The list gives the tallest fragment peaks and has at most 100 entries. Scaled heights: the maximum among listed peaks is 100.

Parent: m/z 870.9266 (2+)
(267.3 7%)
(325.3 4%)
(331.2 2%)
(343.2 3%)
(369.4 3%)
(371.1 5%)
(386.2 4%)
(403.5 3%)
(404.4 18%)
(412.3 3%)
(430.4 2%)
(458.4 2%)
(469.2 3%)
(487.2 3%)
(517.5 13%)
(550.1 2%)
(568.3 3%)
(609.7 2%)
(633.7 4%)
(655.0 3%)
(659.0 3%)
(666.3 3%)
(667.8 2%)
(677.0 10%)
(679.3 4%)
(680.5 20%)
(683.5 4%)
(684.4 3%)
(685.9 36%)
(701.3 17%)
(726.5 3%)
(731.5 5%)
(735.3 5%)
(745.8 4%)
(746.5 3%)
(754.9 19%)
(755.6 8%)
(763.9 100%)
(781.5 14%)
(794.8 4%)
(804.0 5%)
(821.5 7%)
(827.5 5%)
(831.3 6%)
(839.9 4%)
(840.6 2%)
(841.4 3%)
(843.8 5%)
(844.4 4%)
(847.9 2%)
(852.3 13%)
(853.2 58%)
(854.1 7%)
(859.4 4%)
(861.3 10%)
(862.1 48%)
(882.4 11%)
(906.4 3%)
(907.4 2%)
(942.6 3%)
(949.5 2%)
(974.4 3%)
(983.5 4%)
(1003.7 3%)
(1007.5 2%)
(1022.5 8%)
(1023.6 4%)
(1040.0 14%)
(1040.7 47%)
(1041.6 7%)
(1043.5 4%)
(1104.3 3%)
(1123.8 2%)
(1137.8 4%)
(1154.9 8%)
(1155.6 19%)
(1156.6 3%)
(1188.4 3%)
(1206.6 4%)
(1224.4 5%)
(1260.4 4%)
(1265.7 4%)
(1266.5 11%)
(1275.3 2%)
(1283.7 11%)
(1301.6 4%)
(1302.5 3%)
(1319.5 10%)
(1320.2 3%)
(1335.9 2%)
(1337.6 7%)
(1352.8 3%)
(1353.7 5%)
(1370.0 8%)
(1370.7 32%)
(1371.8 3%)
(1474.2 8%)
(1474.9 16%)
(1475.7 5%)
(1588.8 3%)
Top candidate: VDGVSQDGTTTYIHNK[Label:13C(6)] - firm
PTMs: a heavy SILAC label on K16
Formula: C67[13C]6H115N21O28
Theoretical neutral mass: 1739.8422 Da
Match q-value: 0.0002
Precursor neutral mass: 1739.839 Da
Order taken from the database: V1-D2, G3-V4
Explained peaks: y_14++ at 763.9 | parent-H2O++ at 862.1 | y_9 at 1040.7 | y_12++ at 685.9 | y_12 at 1370.7 | y_5 at 680.5 | y_10 at 1155.6 | y_14-H2O++ at 754.9 | y_3 at 404.4 | b_7 at 701.3 | b_14 at 1474.9 | y_6 at 781.5 | y_4 at 517.5 | y_7 at 882.4 | y_11-NH3 at 1266.5 | y_11 at 1283.7 | y_12-H2O++ at 677.0 | b_13-H2O at 1319.5 | y_9-H2O at 1022.5 | y_9 iso1 at 1041.6 | b_13 at 1337.6 | y_2 at 267.3 | y_12-NH3 at 1353.7 | b_12-H2O at 1206.6 | b_9 at 859.4 | b_7-H2O at 683.5 | y_11-H2O at 1265.7 | b_11-H2O at 1043.5 | y_8 at 983.5 | y_3-H2O at 386.2 | a_4 at 343.2 | b_15 at 1588.8 | y_12-H2O at 1352.8 | b_9-H2O at 841.4 | y_12 iso1 at 1371.8 | b_10-H2O at 942.6 | y_10 iso1 at 1156.6 | b_6-H2O at 568.3 | a_5 at 430.4 | b_5 at 458.4

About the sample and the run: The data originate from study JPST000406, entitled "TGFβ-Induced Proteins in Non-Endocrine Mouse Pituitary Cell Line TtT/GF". Species sampled: Mus musculus. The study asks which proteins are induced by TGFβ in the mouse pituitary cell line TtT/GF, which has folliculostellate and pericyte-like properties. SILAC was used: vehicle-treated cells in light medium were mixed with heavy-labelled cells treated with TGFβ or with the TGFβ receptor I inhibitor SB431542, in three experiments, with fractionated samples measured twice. Experimental condition: strain: TtT/GF; material: cultured cells; silac mix: vehicle (light) and TGFβ (heavy); fraction: fraction 7. Digestion: trypsin. MS/MS acquired on LTQ Orbitrap. Fragment m/z values are accurate only to about 0.5.